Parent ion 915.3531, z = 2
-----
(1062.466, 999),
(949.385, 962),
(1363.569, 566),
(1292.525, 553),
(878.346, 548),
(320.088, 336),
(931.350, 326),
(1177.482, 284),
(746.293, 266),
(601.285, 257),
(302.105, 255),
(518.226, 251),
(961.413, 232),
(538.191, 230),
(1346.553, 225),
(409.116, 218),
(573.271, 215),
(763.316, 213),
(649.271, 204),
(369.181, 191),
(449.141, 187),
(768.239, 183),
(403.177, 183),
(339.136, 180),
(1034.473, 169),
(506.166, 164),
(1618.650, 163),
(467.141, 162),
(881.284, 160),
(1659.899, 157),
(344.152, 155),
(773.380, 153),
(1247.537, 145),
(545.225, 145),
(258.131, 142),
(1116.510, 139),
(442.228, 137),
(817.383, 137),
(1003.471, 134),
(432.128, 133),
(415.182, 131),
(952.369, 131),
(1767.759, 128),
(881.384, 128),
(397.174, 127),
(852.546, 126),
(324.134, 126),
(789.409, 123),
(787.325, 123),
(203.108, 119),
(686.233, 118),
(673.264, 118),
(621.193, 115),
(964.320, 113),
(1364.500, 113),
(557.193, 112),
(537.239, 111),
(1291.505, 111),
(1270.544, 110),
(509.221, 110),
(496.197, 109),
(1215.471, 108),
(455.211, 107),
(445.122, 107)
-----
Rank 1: KEEMMNDAIDDAM(+15.99)GDE 99%
PTMs: oxidation on M13
Chemical formula: C70H112N18O33S3
Calculated mass: 1828.6801 Da
Matched intensity: 59%
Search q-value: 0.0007
From protein: Charged multivesicular body protein 2a (CHMP2A, O43633)
Residues: 139-154
Protein's organism: Homo sapiens
Observed mass: 1828.692 Da
Peak labels:
- y4, 467.141
- y5, 538.191
- y7, 768.239
- y9, 952.369
- b4, 518.226
- b5, 649.271
- b6, 763.316
- b7, 878.346
- b8, 949.385
- b9, 1062.466
- b10, 1177.482
- b11, 1292.525
- b12, 1363.569
- y3-18, 302.105
- y4-18, 449.141
- b3-18, 369.181
- b6-17, 746.293
- b8-18, 931.350
- b12-17, 1346.553
- b12-18(2+), 673.264
- b15-64, 1618.650
- a9, 1034.473
- internal M(+15.99)GD, 320.088
- internal IDD, 344.152
- internal DAID, 415.182

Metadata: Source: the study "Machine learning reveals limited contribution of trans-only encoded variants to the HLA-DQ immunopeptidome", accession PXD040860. Material from Homo sapiens was analysed. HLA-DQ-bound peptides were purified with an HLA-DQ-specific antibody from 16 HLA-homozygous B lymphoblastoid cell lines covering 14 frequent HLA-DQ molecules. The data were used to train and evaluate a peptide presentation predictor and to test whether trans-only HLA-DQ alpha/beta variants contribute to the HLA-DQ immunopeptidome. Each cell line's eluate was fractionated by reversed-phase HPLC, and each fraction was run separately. Conditions of this sample: run type: fraction series; strain: IHW09063; material: HLA-homozygous B lymphoblastoid cells; medium: RPMI with 15% fetal bovine serum and sodium pyruvate; extract: HLA-DQ-bound peptides (SPVL3 antibody affinity eluate); fraction: RP-HPLC fraction 21. Was there a digestion step? No, the peptides were measured without protease treatment. The instrument in this experiment was TripleTOF 5600.